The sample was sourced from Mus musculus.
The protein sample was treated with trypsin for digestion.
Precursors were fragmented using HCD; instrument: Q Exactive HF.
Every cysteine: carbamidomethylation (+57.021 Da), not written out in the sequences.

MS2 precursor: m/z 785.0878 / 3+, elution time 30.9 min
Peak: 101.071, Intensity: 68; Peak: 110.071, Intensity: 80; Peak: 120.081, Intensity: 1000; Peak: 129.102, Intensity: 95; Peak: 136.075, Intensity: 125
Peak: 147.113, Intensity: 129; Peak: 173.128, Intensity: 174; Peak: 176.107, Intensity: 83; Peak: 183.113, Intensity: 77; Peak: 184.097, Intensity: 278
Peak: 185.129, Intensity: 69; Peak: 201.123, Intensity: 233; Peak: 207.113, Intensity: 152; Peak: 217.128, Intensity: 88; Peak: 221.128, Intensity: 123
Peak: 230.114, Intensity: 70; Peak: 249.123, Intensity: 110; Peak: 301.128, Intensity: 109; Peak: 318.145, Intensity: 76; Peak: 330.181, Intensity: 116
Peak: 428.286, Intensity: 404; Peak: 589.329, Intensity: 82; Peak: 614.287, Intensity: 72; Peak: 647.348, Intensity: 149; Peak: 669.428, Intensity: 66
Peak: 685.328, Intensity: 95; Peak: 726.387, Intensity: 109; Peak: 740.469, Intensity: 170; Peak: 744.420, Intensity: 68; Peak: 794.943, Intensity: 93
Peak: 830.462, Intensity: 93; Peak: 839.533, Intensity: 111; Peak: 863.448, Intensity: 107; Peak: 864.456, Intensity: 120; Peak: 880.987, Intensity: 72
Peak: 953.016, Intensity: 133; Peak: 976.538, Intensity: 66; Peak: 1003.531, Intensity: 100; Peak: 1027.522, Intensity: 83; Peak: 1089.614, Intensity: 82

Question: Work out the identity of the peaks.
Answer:
* 147.113 = y1 +K
* 589.329 = y6
* 726.387 = y7 +H
* 863.448 = y8 +H
* 976.538 = y9 +L
* 1089.614 = y10 +L
* 744.420 = y13++ +GK[Succinyl]I
* 794.943 = y14++ +T
* 830.462 = y15++ +A
* 880.987 = y16++ +T
* 953.016 = y18++ +GS
* 1003.531 = y19++ +T
* 201.123 = b2 +IS
* 129.102 = y1-H2O
* 183.113 = b2-H2O
* 330.181 = b3-H2O
* 173.128 = a2
* 221.128 = FT-CO internal
* 230.114 = ATG internal
* 249.123 = FT internal
* 110.071 = immonium H
* 120.081 = immonium F

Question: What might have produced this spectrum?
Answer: ISFTGSTATGK[Succinyl]ILLHHAANSVK (99%)

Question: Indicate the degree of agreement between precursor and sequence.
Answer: Theoretical m/z = 785.0885, thus error = -0.9 ppm.

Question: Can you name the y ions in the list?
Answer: y1, y6, y7, y8, y9, y10, y13, y14, y15, y16, y18 and y19.

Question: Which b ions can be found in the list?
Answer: b2.

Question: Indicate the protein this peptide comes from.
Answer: Succinate-semialdehyde dehydrogenase, mitochondrial (Aldh5a1, Q8BWF0), residues 268 to 289.